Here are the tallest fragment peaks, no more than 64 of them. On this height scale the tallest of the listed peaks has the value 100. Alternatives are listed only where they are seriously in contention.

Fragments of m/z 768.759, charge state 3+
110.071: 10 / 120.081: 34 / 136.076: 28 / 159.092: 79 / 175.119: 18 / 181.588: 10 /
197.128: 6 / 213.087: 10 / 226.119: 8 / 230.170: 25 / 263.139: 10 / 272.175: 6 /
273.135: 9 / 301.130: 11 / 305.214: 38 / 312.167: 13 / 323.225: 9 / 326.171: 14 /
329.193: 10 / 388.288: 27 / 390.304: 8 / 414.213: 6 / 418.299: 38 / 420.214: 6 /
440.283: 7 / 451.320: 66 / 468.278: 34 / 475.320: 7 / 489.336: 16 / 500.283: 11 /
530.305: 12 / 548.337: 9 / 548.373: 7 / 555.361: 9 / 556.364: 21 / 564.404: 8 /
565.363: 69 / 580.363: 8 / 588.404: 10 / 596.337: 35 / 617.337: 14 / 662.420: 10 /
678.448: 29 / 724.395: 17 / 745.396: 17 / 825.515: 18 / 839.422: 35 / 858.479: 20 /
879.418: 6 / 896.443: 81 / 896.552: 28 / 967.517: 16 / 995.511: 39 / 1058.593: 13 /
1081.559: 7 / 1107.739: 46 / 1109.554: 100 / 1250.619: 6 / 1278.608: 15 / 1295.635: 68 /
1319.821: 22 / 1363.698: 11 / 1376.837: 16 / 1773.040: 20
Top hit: [TMTpro]-YQQDGVNWLAFLNK[TMTpro] (99%)
Formula: C95[13C]14H164N22[15N]4O28; Theoretical neutral mass: 2303.2559 Da; Cleavages seen: 13 of 13; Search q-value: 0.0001; Protein: B-TFIID TATA-box binding protein associated factor 1 (Btaf1, E9QAE3); Location: 1268-1281
Ions assigned:
b7: 1109.554
b5: 896.443
W immonium: 159.092
y2: 565.363
b8: 1295.635
y1: 451.320
b6: 995.511
intact tag: 305.214
b4: 839.422
b2: 596.337
b1: 468.278
F immonium: 120.081
y3: 678.448
Y immonium: 136.076
y5: 896.552
y4: 825.515
b3: 724.395
a6: 967.517
b8-NH3: 1278.608
int. NW: 301.130
int. NW-CO: 273.135
y2-NH3: 548.337
a7: 1081.559
a1: 440.283
b5-NH3: 879.418
int. NWL: 414.213

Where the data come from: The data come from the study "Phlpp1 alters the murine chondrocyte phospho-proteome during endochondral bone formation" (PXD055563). The material is from Mus musculus. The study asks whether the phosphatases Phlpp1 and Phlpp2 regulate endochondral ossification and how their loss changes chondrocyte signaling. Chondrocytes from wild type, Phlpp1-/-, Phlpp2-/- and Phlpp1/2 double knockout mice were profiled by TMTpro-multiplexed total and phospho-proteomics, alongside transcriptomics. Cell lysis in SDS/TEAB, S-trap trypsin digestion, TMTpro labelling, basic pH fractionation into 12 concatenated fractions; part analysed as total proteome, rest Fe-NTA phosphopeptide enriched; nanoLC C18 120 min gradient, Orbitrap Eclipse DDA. Sample conditions: material: chondrocytes; extract: total protein (unenriched); fraction: 07. Digestion protease: trypsin.